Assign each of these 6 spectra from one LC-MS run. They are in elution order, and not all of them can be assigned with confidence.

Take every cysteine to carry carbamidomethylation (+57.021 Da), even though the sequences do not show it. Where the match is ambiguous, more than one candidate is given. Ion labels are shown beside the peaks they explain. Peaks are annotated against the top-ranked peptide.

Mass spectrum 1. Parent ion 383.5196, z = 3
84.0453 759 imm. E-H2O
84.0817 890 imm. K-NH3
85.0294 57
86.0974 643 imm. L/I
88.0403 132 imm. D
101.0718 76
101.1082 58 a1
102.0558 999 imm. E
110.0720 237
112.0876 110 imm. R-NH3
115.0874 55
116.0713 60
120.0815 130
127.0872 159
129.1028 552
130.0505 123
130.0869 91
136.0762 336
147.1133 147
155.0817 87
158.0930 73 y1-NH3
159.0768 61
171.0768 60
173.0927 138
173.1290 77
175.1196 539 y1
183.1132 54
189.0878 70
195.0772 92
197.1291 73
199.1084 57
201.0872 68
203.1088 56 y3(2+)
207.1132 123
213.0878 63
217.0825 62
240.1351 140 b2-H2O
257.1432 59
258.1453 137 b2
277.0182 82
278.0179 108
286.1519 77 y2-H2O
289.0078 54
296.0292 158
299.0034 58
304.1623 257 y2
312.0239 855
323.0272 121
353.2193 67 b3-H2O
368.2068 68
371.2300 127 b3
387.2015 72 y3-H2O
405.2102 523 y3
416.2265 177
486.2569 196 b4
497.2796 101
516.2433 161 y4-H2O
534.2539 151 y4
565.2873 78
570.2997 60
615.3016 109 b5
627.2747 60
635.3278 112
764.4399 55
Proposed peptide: KELDEETER 99%
Calculated mass: 1147.5357 Da
Cleavages seen: 7 of 8
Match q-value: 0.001

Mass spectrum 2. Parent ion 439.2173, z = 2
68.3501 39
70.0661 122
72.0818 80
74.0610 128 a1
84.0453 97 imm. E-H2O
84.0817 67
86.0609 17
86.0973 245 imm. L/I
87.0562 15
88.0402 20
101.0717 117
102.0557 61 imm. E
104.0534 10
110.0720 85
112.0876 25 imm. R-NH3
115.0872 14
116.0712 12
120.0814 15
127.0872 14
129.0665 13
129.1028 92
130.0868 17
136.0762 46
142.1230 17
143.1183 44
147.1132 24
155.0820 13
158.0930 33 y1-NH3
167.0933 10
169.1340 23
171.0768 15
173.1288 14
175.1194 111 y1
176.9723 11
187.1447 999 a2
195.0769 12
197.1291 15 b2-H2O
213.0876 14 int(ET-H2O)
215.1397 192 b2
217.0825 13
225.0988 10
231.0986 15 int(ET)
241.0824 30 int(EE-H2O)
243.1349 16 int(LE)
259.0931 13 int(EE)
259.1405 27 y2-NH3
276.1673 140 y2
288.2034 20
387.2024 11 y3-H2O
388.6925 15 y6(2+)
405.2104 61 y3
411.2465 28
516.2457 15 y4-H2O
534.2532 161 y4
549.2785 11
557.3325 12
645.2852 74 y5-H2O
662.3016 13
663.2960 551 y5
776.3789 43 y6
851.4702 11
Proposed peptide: TLEEETR 99%
Calculated mass: 876.4189 Da
Cleavages seen: 6 of 6
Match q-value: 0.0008

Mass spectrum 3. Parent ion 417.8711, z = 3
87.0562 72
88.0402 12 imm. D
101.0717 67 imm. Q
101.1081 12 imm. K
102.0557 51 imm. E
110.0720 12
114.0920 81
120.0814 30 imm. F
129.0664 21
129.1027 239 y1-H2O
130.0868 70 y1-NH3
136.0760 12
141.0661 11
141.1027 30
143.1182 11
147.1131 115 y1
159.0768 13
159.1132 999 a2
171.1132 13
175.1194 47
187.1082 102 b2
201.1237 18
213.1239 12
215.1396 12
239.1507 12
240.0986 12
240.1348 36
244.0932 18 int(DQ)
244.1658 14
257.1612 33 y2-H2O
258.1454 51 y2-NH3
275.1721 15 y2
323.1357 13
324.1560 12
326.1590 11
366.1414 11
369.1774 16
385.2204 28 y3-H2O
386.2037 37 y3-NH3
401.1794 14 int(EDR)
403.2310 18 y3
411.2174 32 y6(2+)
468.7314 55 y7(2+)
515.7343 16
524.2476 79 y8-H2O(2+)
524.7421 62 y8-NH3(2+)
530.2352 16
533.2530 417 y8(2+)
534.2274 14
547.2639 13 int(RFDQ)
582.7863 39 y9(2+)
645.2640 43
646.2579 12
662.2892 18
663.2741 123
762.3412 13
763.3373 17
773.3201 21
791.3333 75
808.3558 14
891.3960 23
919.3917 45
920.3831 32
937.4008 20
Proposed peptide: SVEDRFDQQK 99%
Calculated mass: 1250.5891 Da
Cleavages seen: 7 of 9
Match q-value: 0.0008

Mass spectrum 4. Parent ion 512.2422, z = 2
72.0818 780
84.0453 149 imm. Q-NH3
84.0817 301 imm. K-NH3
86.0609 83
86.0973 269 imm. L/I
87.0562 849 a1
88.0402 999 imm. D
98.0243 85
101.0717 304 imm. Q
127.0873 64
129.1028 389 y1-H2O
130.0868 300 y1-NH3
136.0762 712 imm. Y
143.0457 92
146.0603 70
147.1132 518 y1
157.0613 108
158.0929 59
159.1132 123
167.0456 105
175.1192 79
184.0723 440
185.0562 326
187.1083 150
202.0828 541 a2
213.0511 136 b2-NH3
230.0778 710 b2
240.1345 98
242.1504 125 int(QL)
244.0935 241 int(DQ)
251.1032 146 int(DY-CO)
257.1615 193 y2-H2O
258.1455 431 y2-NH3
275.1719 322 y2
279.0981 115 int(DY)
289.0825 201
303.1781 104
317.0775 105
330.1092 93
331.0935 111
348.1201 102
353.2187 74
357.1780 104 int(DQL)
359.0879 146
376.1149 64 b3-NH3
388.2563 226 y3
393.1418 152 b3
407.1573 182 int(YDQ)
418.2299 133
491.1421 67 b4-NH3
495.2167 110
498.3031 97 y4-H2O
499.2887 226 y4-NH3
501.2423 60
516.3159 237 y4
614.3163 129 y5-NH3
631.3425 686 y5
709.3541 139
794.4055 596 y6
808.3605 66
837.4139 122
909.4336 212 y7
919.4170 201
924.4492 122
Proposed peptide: NDYDQLQK 99%
Calculated mass: 1022.4669 Da
Cleavages seen: 7 of 7
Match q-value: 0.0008

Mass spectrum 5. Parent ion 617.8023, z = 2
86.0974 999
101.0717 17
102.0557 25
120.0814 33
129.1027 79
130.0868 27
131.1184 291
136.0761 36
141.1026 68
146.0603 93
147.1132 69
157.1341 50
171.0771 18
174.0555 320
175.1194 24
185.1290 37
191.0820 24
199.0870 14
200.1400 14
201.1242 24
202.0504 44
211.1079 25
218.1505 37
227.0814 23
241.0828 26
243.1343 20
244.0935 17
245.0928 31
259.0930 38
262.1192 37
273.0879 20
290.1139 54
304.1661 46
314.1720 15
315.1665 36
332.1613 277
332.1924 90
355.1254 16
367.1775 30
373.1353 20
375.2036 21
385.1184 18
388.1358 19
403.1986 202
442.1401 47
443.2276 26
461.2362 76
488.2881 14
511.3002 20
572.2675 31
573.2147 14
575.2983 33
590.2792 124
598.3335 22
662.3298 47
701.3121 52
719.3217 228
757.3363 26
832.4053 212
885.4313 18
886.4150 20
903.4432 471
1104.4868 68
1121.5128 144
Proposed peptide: none found

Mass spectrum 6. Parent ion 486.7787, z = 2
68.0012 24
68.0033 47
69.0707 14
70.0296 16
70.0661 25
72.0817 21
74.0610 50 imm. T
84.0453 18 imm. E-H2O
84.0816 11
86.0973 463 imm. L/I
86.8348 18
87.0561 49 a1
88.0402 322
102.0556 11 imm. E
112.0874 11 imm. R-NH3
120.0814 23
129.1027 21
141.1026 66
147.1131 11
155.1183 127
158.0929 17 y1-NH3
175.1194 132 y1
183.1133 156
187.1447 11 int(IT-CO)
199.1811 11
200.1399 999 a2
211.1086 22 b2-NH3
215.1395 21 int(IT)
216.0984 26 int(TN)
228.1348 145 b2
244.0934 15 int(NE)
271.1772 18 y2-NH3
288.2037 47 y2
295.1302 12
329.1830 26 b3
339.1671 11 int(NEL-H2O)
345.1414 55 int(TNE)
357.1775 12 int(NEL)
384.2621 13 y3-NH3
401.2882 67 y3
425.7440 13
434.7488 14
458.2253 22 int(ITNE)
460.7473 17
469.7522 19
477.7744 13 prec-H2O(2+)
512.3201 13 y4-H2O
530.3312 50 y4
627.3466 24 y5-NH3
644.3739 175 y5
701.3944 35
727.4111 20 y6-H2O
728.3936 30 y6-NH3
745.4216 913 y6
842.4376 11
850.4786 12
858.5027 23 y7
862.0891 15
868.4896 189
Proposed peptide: NITNELLR 99%
Calculated mass: 971.5400 Da
Cleavages seen: 7 of 7
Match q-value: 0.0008

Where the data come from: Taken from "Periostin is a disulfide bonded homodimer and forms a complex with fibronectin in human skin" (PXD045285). This sample is of Homo sapiens origin. The study characterises the protein periostin in human skin and in dermal and pulmonary fibroblasts in vitro. It asks whether periostin forms disulfide-bonded complexes. Gel bands from non-reduced gels were digested and analysed by LC-MS/MS, showing a periostin homodimer and a periostin–fibronectin complex. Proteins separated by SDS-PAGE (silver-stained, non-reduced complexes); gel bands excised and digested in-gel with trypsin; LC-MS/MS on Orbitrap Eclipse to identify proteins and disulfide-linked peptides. Conditions of this sample: material: skin; fraction: lower gel band. Cleaved with trypsin. The mass spectrometer used was Orbitrap Eclipse, with HCD as the fragmentation method.